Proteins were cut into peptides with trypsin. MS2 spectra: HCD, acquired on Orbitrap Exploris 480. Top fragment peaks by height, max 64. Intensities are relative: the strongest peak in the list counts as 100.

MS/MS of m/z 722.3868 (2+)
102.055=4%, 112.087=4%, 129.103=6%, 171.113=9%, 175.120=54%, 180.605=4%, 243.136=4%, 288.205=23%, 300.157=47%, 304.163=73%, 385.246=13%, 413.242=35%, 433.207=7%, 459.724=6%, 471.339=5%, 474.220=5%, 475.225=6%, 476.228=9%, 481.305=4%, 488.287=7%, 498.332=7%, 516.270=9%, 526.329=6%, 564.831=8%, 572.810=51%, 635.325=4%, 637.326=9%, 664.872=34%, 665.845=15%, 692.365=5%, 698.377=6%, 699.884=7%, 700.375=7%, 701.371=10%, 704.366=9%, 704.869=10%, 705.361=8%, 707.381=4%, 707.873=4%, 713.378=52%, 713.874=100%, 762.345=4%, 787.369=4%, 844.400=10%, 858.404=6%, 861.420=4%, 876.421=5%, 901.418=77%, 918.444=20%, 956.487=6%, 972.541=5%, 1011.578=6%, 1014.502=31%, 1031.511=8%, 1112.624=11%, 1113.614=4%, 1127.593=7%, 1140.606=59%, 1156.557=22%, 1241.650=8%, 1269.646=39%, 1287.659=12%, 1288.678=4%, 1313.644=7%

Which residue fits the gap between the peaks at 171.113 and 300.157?
They sit 129.044 apart, and that matches glutamate (E) (residue mass 129.043).

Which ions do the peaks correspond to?
- 175.120: y(1) +R
- 304.163: y(2) +E
- 433.207: y(3) +E
- 861.420: y(7)
- 918.444: y(8) +G
- 459.724: y(8)++
- 516.270: y(9)++ +I
- 572.810: y(10)++ +L
- 637.326: y(11)++ +E
- 665.845: y(12)++ +G
- 171.113: b(2) +IG
- 300.157: b(3) +E
- 413.242: b(4) +L
- 526.329: b(5) +I
- 1140.606: b(11)
- 1269.646: b(12) +E
- 635.325: b(12)++
- 787.369: y(6)-NH3
- 844.400: y(7)-NH3
- 901.418: y(8)-NH3
- 1014.502: y(9)-NH3
- 1127.593: y(10)-NH3
- 1313.644: y(12)-NH3
- 385.246: a(4)
- 498.332: a(5)
- 1241.650: a(12)
- 713.378: parent-H2O++
- 713.874: parent-NH3++
- 243.136: internal-EL
- 102.055: imm. E
- 112.087: imm. R-NH3

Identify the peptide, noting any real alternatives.
1. IGELIGGSQREER	0.99

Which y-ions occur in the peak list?
y1, y2, y3, y7, y8, y9, y10, y11 and y12.